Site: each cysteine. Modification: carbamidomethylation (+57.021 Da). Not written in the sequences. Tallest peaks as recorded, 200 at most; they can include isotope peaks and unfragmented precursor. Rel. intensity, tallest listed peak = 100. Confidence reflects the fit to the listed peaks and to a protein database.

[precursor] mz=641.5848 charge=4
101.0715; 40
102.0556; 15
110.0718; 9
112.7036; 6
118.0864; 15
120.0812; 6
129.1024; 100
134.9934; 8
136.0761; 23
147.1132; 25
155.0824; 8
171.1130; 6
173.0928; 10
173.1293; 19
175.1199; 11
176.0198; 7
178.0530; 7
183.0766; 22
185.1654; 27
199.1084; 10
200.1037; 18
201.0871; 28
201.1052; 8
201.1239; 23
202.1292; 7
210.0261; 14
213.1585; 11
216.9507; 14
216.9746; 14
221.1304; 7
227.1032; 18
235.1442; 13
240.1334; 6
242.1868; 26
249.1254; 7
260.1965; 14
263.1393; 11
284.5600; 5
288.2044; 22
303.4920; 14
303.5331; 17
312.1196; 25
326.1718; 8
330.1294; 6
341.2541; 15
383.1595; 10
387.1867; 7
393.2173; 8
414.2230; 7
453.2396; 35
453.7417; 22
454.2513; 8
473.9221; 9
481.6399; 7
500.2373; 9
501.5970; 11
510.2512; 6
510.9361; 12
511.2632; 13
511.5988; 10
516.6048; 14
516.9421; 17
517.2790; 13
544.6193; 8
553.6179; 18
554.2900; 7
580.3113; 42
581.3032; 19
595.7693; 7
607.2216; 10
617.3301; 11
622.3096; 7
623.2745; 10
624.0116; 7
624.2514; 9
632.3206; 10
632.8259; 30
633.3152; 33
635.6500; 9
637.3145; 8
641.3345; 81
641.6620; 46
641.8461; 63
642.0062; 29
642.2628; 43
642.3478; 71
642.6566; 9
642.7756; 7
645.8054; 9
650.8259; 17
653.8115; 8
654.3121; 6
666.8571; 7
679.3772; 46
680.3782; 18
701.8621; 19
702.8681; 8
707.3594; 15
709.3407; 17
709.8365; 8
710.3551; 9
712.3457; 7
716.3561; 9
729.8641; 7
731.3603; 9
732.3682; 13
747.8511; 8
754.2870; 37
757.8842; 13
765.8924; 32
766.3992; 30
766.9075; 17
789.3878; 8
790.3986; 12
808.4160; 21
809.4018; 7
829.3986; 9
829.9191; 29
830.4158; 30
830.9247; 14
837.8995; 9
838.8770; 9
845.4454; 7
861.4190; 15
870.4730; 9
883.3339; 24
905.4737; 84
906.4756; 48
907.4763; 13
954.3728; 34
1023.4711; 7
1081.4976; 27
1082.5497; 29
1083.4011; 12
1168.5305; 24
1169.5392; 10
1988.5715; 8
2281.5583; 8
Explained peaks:
905.4737  y_7
906.4756  y_7 iso1
679.3772  y_5
580.3113  y_4
101.0715  immonium Q
453.2396  y_7^2
765.8924  b_14^2
830.4158  b_15^2 iso1
766.3992  b_14^2 iso1
829.9191  b_15^2
242.1868  b_2
136.0761  immonium Y
453.7417  y_7^2 iso1
288.2044  y_2
808.4160  y_6
581.3032  y_9^2
701.8621  b_13^2
200.1037  int AGA
680.3782  y_5 iso1
553.6179  b_15^3
766.9075  b_14^2 iso2
341.2541  b_3
102.0556  immonium E
830.9247  b_15^2 iso2
907.4763  y_7 iso2
510.9361  b_14^3
790.3986  y_6-H2O
175.1199  y_1
500.2373  int HPHQ
716.3561  b_19^3
731.3603  int PEVYEL
110.0718  immonium H
789.3878  y_13-NH3^2
637.3145  parent-NH3^4
326.1718  int PEV
Shortlist:
1. LKVYAGAEHPHQAQQPEVYELR (prob. 0.99)
Modifications: none
Elemental formula: C115H175N33O34
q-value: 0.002

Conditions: Source species: Cohnella sp. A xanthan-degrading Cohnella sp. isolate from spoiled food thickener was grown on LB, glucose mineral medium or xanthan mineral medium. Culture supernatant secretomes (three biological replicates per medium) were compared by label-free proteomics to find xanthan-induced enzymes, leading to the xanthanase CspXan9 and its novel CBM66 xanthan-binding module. Enzyme used for proteolysis: trypsin. Acquisition: HCD on Q Exactive HF.